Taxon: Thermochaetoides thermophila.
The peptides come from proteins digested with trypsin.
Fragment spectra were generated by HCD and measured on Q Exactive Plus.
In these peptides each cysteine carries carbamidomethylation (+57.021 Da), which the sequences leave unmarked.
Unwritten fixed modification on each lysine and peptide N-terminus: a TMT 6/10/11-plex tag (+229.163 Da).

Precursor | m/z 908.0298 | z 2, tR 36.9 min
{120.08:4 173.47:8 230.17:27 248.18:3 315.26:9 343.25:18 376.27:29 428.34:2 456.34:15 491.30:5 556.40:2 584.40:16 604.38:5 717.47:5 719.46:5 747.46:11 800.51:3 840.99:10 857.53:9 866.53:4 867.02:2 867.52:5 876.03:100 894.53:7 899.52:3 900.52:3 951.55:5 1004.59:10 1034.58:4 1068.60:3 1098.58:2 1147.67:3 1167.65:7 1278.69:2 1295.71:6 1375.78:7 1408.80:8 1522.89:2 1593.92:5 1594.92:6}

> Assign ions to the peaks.
imm. F at 120.08 | cleaved tag at 230.17 | a1 at 315.26 | b1 at 343.25 | y1 at 376.27 | a2 at 428.34 | b2 at 456.34 | y2 at 491.30 | a3 at 556.40 | b3 at 584.40 | y3 at 604.38 | y4 at 717.47 | a4 at 719.46 | b4 at 747.46 | y5-CH4SO at 800.51 | y6-CH4SO at 857.53 | a5 at 866.53 | precursor-CH4SO 2+ at 876.03 | b5 at 894.53 | precursor-NH3 2+ at 899.52 | b6 at 951.55 | y7-CH4SO at 1004.59 | b7-CH4SO at 1034.58 | y7 at 1068.60 | b7 at 1098.58 | b8-CH4SO at 1147.67 | y8-CH4SO at 1167.65 | y9-CH4SO at 1295.71 | b10-CH4SO at 1375.78 | y10-CH4SO at 1408.80

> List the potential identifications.
1. ILQYFGM[+15.9949]LLDK: 0.99

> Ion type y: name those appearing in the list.
y1, y2, y3, y4 and y7.

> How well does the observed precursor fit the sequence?
The m/z calculates to 908.0282, so the error is +1.8 ppm.

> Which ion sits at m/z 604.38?
At m/z 604.38 the ion is y3, which denotes the last 3 residues (LDK), charge 1+.

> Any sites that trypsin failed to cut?
No.